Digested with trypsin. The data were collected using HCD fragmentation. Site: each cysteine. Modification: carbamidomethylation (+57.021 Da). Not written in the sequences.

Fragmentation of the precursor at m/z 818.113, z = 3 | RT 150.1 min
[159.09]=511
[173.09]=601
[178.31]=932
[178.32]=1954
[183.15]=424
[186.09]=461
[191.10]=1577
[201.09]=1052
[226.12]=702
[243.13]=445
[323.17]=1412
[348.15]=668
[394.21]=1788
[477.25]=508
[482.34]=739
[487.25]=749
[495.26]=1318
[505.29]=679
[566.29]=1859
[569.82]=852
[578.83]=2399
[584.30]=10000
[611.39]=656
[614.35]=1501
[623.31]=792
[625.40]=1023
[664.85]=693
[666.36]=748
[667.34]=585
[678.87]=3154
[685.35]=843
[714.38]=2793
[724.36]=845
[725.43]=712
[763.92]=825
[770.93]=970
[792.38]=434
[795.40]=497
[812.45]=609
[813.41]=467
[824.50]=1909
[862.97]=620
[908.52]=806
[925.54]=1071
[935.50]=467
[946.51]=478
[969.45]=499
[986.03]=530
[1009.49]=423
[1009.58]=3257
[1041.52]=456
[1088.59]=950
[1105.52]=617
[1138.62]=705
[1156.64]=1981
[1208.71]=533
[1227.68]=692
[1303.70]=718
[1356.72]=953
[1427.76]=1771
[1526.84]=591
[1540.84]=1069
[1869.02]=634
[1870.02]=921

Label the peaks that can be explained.
mz,ion
191.10,y2 +TA
487.25,y5 +PQA
584.30,y6 +P
685.35,y7 +T
813.41,y9 +GA
482.34,b4
611.39,b5 +E
725.43,b7 +GG
824.50,b8 +V
1009.58,b10 +GQ
505.29,b10^2
1156.64,b11 +F
578.83,b11^2
1227.68,b12 +A
614.35,b12^2
1356.72,b13 +E
678.87,b13^2
1427.76,b14 +A
714.38,b14^2
1540.84,b15 +L
770.93,b15^2
1869.02,b19
173.09,y2-H2O
566.29,y6-H2O
667.34,y7-H2O
795.40,y9-H2O
569.82,b11-H2O^2
186.09,int. GQ
201.09,int. AE
226.12,int. PQ
323.17,int. PPQ
348.15,int. FAE
394.21,int. PPQA
495.26,int. PPQAT
1870.02,b19 M+1

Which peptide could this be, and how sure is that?
RLLVEGGVGQFAEALVGATPPQATA
Chance of being right: 99%